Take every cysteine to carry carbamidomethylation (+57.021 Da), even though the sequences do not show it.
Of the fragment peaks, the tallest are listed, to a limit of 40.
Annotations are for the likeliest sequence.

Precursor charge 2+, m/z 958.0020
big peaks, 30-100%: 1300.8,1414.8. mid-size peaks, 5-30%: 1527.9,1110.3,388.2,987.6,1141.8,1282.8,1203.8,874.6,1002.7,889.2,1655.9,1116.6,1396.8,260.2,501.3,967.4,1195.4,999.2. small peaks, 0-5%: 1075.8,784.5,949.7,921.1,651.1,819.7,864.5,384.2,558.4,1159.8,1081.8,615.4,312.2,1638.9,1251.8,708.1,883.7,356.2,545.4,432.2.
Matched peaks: y(3) (432.2), y(4) (545.4), y(7) (874.6), y(8) (987.6), y(9) (1116.6), y(10) (1203.8), y(11) (1300.8), y(11)^2+ (651.1), y(12) (1414.8), y(12)^2+ (708.1), y(13) (1527.9), y(14) (1655.9), b(2) (260.2), b(3) (388.2), b(4) (501.3), b(5) (615.4), y(11)-H2O (1282.8), y(12)-H2O (1396.8), y(14)-NH3 (1638.9), y(15)-H2O^2+ (883.7)
Top hit: MQQLNPSEISEIIKER
Conf.: 0.99
Calculated monoisotopic mass: 1913.9881 Da; Cleavages seen: 10 of 15; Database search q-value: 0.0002; Precursor neutral mass: 1913.989 Da; Order not fixed by the main ion series: M1-Q2, S10-I12, K14-R16

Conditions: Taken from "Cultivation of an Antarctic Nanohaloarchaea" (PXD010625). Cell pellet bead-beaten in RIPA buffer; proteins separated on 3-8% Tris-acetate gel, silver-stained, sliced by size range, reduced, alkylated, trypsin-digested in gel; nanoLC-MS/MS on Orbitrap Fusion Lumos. The sample: run type: fraction series; organism: Candidatus Nanohaloarchaeum antarcticus with Halorubrum lacusprofundi (enrichment co-culture); material: cells (whole cell protein extract); extract: SDS-PAGE gel slice, in-gel trypsin digest; fraction: gel slice 52-95 kDa. Protease used: trypsin. The measurements were made on Orbitrap Fusion Lumos. Fragment tolerance: 0.5 m/z.